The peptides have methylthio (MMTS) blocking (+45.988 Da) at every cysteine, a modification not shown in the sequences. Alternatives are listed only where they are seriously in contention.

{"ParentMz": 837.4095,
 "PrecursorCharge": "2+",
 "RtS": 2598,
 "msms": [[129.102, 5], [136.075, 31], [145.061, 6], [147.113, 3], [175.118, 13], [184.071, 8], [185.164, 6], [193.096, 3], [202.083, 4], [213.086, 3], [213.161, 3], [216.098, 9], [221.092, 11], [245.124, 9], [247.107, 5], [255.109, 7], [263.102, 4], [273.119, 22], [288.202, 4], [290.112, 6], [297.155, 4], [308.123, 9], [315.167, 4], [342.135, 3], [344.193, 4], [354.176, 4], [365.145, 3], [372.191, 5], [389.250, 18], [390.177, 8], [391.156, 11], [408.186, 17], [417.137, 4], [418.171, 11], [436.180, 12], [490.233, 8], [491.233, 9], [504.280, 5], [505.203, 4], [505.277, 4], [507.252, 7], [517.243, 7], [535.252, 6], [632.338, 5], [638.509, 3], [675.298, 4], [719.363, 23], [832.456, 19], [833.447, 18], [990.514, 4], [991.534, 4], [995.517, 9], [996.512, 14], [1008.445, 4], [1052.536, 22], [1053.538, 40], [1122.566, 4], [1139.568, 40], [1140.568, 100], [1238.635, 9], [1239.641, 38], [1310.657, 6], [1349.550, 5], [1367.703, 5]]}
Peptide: YGSGAVSGYLSQDTLR
How sure: 99%
Modified residues: none | Monoisotopic mass: 1672.8057 Da | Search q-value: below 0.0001 | Order taken from the database: Y1-G2
Assignments:
* 136.075 = imm(Y)
* 175.118 = y1
* 184.071 = int GSG-H2O
* 193.096 = a2
* 202.083 = int GSG
* 216.098 = int SGA
* 221.092 = b2
* 273.119 = int GSGA
* 288.202 = y2
* 290.112 = b3-H2O
* 308.123 = b3
* 315.167 = int SGAV
* 365.145 = b4
* 389.250 = y3
* 408.186 = a5
* 418.171 = b5-H2O
* 436.180 = b5
* 504.280 = y4
* 507.252 = a6
* 517.243 = b6-H2O
* 535.252 = b6
* 632.338 = y5
* 719.363 = y6
* 832.456 = y7
* 995.517 = y8
* 1052.536 = y9
* 1139.568 = y10
* 1238.635 = y11

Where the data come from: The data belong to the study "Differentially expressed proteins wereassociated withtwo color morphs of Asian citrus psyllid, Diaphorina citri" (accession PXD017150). The sample is from Diaphorina citri. Digestion protease: trypsin. Acquisition was done on Q Exactive.